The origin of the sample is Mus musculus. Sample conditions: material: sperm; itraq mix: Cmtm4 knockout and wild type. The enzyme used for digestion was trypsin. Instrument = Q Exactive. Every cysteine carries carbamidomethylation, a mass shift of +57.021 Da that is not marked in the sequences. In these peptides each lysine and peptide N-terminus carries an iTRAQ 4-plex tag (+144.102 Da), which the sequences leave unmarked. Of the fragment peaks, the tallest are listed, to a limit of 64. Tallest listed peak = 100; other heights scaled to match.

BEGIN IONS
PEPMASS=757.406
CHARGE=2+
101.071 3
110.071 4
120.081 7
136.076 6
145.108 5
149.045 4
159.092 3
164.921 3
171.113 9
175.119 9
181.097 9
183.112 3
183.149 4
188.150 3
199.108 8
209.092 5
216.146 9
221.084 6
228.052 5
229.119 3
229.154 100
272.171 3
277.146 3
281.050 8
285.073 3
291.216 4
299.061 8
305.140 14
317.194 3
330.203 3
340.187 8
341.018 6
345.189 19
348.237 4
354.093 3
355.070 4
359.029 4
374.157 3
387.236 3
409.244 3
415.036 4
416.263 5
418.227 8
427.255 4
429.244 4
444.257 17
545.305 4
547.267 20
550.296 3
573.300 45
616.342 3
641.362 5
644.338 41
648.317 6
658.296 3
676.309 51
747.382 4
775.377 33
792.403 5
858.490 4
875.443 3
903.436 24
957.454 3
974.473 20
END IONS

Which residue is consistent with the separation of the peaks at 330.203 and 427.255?
Delta = 97.052; match: proline (P) (residue mass 97.053).

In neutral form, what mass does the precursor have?
Mass (neutral) 1512.797 Da, computed as (m/z − 1.00728) × 2.

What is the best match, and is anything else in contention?
CLEEVQALPTPL (high)

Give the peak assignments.
101.071 = imm Q, 145.108 = cleaved tag, 171.113 = internal PT-CO, 181.097 = internal PT-H2O, 199.108 = internal PT, 229.119 = internal EV, 229.154 = y2, 277.146 = a1, 305.140 = b1, 330.203 = y3, 409.244 = y4-H2O, 418.227 = b2, 427.255 = y4, 547.267 = b3, 648.317 = a4, 658.296 = b4-H2O, 676.309 = b4, 747.382 = a5, 775.377 = b5, 875.443 = a6, 903.436 = b6, 957.454 = b7-NH3, 974.473 = b7

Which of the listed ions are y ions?
y2, y3 and y4.

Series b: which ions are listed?
b1, b2, b3, b4, b5, b6 and b7.

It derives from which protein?
H/ACA ribonucleoprotein complex subunit 2 (Nhp2, Q9CRB2), residues 142 to 153.